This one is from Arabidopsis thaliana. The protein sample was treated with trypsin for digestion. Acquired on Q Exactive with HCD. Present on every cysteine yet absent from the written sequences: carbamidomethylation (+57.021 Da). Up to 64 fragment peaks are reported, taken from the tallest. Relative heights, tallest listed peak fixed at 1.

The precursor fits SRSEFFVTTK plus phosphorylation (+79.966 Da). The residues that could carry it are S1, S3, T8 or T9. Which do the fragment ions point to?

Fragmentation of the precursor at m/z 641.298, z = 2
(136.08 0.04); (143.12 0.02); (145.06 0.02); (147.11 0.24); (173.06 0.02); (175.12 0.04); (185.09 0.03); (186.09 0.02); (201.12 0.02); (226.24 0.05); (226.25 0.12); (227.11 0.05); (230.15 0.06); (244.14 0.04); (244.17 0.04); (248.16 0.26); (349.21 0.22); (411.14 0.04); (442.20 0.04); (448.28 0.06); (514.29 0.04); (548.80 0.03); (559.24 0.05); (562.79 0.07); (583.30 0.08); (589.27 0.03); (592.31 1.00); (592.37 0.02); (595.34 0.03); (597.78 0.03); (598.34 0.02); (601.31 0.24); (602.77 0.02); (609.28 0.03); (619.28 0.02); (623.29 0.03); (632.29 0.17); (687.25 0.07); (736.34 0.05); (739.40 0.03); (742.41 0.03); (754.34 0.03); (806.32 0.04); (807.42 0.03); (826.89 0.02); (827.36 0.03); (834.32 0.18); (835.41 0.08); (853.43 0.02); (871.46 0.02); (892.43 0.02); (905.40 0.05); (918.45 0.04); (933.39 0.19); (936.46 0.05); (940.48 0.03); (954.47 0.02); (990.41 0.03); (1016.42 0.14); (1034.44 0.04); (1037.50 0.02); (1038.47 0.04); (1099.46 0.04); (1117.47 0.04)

The modification is assigned to S3: SRS[+79.9663]EFFVTTK. The fragment evidence, b2 at 244.14 and y9^2+ at 597.78, agrees with S3 but not with S1. The signal assigned to y3 at 349.21, b6 at 834.32 and b7 at 933.39 is compatible with S3 and not with T8. S3 accounts for y2 at 248.16, y3 at 349.21 and b7 at 933.39, which T9 cannot do.

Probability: 99%
Fragment matches: 147.11 y1, 201.12 int(VT), 227.11 b2-17, 230.15 y2-18, 244.14 b2, 248.16 y2, 349.21 y3, 411.14 b3, 442.20 b4-98, 448.28 y4, 548.80 y9-98^2+, 559.24 b9-18^2+, 589.27 b5-98, 592.31 p-98^2+, 595.34 y5, 597.78 y9^2+, 632.29 p-18^2+, 687.25 b5, 736.34 b6-98, 742.41 y6, 806.32 a6, 834.32 b6, 835.41 b7-98, 871.46 y7, 905.40 a7, 933.39 b7, 936.46 b8-98, 940.48 y8-98, 1016.42 b8-18, 1034.44 b8, 1037.50 b9-98, 1117.47 b9-18